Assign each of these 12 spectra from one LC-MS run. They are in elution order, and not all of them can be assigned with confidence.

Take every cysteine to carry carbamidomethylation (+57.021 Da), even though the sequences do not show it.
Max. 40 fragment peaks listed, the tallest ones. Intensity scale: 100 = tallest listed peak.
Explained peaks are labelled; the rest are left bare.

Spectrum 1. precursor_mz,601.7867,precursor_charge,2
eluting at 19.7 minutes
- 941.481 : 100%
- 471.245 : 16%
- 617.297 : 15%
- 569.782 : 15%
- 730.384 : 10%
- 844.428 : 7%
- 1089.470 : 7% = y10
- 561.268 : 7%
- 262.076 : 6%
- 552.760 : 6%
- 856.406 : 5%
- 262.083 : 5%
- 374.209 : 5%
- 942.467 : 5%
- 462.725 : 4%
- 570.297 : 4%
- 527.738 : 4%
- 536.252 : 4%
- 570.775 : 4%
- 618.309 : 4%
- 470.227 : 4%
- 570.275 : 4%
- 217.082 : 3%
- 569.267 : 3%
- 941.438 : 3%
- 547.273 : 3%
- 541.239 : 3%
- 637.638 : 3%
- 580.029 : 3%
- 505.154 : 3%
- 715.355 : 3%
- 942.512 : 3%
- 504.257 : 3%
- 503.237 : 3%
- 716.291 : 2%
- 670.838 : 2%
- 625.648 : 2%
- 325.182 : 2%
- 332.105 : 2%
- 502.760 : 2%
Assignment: ISEDGDEVNPK
Confidence in the match: 60%

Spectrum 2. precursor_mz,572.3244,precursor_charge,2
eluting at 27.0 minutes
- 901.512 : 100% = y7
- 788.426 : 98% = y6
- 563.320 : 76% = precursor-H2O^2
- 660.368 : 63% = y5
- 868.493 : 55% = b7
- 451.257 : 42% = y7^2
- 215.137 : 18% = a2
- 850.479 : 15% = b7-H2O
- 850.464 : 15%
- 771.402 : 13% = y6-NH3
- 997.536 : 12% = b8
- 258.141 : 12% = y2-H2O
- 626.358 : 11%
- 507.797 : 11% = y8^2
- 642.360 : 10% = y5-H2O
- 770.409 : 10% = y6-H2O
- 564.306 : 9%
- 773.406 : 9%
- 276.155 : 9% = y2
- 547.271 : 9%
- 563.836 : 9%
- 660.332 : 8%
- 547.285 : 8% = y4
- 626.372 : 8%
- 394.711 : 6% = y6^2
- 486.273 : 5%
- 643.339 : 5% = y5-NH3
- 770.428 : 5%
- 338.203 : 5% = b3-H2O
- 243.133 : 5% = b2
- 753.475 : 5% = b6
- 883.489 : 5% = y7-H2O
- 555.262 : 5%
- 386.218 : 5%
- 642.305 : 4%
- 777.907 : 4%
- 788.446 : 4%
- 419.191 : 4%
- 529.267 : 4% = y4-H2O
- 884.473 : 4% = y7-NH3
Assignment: EIIQIRDEK
Confidence in the match: 99%
Calculated monoisotopic mass: 1142.6295 Da
Error: +4.1 ppm
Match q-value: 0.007
Source protein: Uncharacterized protein (NEF87_004556, A0ABY6I0C3)
Residues whose order the peaks leave open: none

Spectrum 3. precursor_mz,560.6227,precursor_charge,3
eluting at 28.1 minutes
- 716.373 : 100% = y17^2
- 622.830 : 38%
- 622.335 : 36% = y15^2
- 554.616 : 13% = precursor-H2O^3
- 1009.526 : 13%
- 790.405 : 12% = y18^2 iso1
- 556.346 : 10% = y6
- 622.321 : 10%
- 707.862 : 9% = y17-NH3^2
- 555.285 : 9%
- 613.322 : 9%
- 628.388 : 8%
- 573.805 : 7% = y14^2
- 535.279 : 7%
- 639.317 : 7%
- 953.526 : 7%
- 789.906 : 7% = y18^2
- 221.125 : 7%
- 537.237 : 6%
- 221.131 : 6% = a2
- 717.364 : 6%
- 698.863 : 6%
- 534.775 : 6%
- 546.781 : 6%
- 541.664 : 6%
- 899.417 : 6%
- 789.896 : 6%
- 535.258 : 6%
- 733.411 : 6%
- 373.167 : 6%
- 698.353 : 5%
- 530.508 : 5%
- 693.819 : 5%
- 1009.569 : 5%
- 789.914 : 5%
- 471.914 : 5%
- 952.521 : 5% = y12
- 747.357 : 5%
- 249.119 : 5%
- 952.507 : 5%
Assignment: TFSTPHGGGGPGAGPVGVK
Confidence in the match: 90%
Calculated monoisotopic mass: 1678.8427 Da
Error: +2.1 ppm
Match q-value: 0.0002
Source protein: glycine dehydrogenase (aminomethyl-transferring) (NEF87_002433, A0ABY6HRK8)
Residues whose order the peaks leave open: S3-T4, H6-G7, G8-A13, G14-K19

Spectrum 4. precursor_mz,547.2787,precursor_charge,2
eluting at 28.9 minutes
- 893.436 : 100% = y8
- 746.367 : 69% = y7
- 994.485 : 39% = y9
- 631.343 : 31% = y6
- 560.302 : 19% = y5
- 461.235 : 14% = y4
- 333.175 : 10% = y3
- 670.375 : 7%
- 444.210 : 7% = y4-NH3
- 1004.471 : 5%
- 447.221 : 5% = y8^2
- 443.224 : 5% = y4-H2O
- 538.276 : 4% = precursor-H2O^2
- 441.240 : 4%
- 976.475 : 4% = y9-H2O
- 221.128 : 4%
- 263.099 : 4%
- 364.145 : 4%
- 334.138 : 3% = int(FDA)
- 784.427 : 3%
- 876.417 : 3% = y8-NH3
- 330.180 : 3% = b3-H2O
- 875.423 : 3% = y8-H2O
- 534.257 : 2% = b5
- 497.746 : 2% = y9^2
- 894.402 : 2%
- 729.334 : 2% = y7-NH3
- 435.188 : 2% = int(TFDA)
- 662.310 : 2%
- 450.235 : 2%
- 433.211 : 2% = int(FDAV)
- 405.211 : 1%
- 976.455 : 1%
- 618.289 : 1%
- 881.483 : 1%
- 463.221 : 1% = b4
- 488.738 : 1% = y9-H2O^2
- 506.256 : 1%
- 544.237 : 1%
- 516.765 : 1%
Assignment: VTFDAVQGEK
Confidence in the match: 99%
Calculated monoisotopic mass: 1092.5451 Da
Error: -2.1 ppm
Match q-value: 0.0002
Source protein: CSD domain-containing protein (NEF87_000278, A0ABY6HNC1)
Residues whose order the peaks leave open: G8-K10

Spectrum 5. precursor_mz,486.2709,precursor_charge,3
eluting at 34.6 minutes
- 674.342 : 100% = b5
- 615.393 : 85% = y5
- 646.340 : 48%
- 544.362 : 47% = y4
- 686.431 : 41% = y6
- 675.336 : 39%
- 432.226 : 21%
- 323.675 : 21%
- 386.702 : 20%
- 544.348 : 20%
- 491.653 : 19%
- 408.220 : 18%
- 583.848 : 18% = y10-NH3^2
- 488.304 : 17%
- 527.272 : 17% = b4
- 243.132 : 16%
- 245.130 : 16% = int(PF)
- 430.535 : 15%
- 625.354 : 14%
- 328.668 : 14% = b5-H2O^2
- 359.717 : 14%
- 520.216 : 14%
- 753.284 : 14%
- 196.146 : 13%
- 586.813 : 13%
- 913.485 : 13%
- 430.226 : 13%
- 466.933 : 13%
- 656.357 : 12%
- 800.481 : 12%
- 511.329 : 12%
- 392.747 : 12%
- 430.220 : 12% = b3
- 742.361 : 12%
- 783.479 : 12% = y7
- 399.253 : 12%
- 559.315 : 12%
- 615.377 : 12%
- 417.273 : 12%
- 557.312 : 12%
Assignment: SWRPFPAAQLRK
Confidence in the match: 90%
Calculated monoisotopic mass: 1455.8099 Da
Error: -13.0 ppm
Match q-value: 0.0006
Source protein: Pyruvate synthase subunit PorA (NEF87_002874, A0ABY6HVV1)
Residues whose order the peaks leave open: S1-R3, Q9-K12

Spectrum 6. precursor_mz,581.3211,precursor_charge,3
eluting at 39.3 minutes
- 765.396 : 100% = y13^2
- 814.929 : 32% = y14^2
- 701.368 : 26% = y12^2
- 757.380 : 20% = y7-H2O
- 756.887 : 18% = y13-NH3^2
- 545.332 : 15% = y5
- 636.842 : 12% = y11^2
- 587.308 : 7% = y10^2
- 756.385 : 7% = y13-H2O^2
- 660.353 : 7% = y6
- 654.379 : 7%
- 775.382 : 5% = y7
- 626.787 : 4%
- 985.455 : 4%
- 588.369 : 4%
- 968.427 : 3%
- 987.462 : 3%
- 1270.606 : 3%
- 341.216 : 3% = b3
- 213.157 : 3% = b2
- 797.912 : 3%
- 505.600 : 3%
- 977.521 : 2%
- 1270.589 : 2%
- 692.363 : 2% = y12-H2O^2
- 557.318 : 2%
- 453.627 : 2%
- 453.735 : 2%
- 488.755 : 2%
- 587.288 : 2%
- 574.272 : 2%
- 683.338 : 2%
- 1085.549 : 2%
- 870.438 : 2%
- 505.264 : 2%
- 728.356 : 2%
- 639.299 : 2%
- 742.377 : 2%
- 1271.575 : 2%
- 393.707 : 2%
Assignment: IVQEVERIDDVGELK
Confidence in the match: 99%
Calculated monoisotopic mass: 1740.9258 Da
Error: +9.0 ppm
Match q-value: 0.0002
Source protein: Phosphoserine phosphatase (NEF87_004048, A0ABY6HWM6)
Residues whose order the peaks leave open: E6-I8, V11-K15

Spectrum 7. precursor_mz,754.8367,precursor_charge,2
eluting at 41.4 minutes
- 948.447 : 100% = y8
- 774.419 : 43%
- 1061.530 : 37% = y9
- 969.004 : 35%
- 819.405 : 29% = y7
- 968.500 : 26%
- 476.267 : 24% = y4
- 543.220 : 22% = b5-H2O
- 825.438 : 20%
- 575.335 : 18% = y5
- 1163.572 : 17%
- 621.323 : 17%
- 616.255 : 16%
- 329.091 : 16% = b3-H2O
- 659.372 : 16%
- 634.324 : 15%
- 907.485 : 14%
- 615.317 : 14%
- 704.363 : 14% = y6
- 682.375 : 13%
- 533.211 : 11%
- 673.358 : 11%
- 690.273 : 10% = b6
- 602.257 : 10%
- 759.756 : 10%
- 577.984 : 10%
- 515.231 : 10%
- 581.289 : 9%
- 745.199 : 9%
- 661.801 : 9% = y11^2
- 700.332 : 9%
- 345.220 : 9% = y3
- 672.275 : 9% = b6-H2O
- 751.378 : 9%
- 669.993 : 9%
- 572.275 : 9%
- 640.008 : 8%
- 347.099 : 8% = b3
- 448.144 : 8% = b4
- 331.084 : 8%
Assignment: EGCTIEDEVMIGR
Confidence in the match: 99%
Calculated monoisotopic mass: 1507.6647 Da
Error: -3.9 ppm
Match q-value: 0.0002
Source protein: 2,3,4,5-tetrahydropyridine-2,6-dicarboxylate N-acetyltransferase (NEF87_003613, A0ABY6HVG8)
Residues whose order the peaks leave open: E1-G2, I11-R13

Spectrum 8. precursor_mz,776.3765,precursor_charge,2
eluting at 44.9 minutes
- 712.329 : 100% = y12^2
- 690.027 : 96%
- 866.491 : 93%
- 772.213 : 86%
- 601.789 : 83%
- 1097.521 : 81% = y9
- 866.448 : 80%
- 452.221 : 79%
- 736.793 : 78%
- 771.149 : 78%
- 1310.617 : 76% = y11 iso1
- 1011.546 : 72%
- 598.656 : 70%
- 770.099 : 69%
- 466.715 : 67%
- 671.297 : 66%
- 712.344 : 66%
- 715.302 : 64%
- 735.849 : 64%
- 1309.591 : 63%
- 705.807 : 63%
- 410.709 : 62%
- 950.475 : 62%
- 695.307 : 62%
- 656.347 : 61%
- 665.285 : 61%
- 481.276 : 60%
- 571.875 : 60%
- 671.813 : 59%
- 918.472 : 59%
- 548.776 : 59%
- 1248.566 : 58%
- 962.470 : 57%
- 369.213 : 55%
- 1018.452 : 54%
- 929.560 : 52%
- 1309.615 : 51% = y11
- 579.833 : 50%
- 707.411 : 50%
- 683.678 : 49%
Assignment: KNPDTSFSAFYFK
Confidence in the match: 90%
Calculated monoisotopic mass: 1550.7405 Da
Error: -1.4 ppm
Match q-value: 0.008
Source protein: VWA domain-containing protein (NEF87_000413, A0ABY6HKT9)
Residues whose order the peaks leave open: P3-D4, T5-K13

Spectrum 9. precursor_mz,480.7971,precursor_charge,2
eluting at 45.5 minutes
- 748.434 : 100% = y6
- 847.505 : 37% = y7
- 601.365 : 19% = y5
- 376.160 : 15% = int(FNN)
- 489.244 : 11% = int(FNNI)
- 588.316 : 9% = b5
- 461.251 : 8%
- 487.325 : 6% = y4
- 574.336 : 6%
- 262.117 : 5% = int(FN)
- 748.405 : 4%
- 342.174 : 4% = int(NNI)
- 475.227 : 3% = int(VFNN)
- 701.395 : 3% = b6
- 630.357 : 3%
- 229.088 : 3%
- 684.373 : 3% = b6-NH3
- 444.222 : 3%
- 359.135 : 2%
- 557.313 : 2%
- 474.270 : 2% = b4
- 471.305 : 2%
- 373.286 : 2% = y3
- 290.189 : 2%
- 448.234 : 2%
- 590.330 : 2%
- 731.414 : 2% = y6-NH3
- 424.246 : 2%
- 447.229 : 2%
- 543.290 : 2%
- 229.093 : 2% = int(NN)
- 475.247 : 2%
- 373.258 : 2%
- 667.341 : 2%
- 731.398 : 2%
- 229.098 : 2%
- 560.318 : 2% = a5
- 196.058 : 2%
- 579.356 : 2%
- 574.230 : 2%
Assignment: IVFNNILK
Confidence in the match: 99%
Calculated monoisotopic mass: 959.5804 Da
Error: -0.8 ppm
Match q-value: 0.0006
Source protein: Transcription regulator TrmB N-terminal domain-containing protein (NEF87_000855, A0ABY6HMF9)
Residues whose order the peaks leave open: L7-K8

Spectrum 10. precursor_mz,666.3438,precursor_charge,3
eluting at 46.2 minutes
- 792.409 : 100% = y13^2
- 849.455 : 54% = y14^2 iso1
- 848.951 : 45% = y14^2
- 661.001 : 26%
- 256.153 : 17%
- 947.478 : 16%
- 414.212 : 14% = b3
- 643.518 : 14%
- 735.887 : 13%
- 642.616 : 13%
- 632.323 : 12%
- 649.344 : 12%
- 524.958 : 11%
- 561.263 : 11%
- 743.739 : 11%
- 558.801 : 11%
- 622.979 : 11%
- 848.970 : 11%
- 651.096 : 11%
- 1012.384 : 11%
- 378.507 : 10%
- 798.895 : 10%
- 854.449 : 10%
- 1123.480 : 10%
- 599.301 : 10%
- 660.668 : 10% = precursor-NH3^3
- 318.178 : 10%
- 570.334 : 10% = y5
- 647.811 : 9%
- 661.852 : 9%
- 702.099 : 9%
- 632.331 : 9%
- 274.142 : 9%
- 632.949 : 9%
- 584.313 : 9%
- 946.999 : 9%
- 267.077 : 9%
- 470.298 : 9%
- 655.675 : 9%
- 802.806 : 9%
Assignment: NWLNCDLFVHKPINAR
Confidence in the match: 60%

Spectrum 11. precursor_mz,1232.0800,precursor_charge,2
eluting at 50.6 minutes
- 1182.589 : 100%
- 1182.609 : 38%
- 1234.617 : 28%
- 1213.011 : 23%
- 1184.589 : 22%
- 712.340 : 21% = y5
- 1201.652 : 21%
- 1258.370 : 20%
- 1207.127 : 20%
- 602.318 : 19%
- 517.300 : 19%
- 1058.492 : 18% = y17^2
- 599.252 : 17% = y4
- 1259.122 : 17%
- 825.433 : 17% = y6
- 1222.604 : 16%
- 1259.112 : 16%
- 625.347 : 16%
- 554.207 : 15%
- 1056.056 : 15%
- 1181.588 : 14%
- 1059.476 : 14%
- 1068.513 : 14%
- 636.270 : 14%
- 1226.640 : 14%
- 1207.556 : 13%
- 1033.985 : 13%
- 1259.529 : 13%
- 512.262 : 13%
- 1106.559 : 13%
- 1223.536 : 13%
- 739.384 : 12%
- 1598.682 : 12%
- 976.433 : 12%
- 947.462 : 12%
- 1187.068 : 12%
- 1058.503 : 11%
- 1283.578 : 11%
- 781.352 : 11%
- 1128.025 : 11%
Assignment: AYINYLQSNNQEEALLEYCK
Confidence in the match: 60%

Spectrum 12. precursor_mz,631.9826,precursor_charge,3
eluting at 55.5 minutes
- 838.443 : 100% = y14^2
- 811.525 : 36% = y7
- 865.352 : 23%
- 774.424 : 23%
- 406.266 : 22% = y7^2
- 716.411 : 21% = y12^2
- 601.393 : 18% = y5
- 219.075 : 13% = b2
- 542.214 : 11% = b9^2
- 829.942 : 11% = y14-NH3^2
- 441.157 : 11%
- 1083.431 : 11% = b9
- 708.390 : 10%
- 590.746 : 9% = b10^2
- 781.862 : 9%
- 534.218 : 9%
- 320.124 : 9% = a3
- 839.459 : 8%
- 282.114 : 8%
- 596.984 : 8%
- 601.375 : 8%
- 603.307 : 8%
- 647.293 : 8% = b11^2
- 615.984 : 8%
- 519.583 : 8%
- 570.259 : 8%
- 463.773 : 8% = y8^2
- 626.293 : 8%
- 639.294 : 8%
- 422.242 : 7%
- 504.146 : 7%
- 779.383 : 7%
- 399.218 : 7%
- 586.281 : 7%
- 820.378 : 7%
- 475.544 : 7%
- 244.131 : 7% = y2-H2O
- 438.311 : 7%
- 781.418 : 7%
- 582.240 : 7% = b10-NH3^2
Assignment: SMEDVDKYDPLLIIDK
Confidence in the match: 90%
Calculated monoisotopic mass: 1892.9441 Da
Error: -9.6 ppm
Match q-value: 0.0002
Source protein: Valine--tRNA ligase (NEF87_001829, A0ABY6HSJ9)
Residues whose order the peaks leave open: S1-M2, E3-D4, V5-Y8, L12-K16

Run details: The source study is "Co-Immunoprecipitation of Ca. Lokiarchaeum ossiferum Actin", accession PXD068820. In terms of species, the sample is from Candidatus Lokiarchaeum ossiferum. Sample details: material: formaldehyde-crosslinked cell lysate; treatment: anti-Lokiactin antibody pull-down; extract: immunoprecipitation, on-bead digest. The protease here was trypsin. Acquisition was done on timsTOF HT.